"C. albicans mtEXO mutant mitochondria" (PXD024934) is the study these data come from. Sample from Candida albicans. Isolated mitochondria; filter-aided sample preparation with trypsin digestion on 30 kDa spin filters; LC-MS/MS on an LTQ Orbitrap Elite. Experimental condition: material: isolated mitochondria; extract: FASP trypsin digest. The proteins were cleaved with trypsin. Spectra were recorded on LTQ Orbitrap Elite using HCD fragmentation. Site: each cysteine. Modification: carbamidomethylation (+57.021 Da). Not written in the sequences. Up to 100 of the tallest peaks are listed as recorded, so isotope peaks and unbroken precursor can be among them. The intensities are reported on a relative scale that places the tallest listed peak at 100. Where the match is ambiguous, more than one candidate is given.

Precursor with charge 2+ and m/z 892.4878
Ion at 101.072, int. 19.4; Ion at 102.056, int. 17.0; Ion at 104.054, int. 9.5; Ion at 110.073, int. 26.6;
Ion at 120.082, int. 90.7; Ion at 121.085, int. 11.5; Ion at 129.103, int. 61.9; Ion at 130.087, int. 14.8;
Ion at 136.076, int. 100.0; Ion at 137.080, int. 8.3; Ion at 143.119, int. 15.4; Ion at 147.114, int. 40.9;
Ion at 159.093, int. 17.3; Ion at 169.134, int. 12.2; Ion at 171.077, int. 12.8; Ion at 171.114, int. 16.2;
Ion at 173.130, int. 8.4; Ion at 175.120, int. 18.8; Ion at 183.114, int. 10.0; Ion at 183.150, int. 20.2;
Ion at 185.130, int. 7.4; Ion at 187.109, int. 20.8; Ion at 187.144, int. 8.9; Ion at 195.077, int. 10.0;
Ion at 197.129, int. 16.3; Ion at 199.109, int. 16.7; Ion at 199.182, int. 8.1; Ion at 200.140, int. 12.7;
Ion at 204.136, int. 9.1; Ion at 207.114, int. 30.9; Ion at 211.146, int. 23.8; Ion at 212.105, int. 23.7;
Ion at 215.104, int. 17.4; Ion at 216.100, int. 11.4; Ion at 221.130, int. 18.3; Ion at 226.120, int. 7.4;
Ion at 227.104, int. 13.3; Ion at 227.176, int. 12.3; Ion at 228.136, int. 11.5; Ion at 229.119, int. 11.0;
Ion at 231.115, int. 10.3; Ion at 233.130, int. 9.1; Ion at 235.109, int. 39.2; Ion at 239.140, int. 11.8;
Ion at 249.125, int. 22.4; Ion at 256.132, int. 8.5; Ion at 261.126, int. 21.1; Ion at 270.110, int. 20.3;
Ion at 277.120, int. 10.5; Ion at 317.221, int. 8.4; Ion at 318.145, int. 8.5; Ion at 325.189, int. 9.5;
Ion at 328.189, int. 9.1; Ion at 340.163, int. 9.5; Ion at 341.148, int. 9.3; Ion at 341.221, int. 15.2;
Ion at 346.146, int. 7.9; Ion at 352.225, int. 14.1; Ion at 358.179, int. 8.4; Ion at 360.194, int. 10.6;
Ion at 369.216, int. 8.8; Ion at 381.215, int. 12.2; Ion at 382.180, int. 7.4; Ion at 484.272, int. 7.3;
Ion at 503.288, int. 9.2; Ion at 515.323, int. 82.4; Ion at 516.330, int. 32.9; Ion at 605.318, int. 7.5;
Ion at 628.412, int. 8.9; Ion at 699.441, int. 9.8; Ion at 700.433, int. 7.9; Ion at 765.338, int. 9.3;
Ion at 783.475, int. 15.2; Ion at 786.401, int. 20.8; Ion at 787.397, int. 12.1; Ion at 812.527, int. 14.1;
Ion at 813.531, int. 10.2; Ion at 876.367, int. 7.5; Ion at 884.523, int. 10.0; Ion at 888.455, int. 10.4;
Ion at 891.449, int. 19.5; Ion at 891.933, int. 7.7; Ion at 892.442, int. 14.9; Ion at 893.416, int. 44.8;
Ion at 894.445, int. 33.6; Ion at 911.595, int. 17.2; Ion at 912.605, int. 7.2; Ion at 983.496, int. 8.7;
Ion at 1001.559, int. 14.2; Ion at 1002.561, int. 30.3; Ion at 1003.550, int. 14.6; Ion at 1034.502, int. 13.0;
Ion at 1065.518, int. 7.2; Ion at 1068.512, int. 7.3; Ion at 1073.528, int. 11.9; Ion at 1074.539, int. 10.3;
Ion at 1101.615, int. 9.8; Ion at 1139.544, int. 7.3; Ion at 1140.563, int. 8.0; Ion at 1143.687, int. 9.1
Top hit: AYFTSATMVIAIPTGIK
Estimated probability: 99%
Precursor error: +1.2 ppm; Share of listed intensity explained: 37%; Taxon: Candida albicans; Residues the ladder does not order: A1-Y2, T4-A6, T7-M8, P13-T14, G15-I16
Identified fragments: Y immonium 136.076, F immonium 120.082, y5 515.323, y1-18 129.103, y1 147.114, b2 235.109, y5+i 516.330, a2 207.114, y9 911.595, y1-17 130.087, y8 812.527, F immonium+i 121.085, y8+i 813.531, y7 699.441, M immonium 104.054, y11 1143.687, y6 628.412, int(IPTG) 369.216, int(PTG) 256.132, y3 317.221, Y immonium+i 137.080, b3 382.180, y9+i 912.605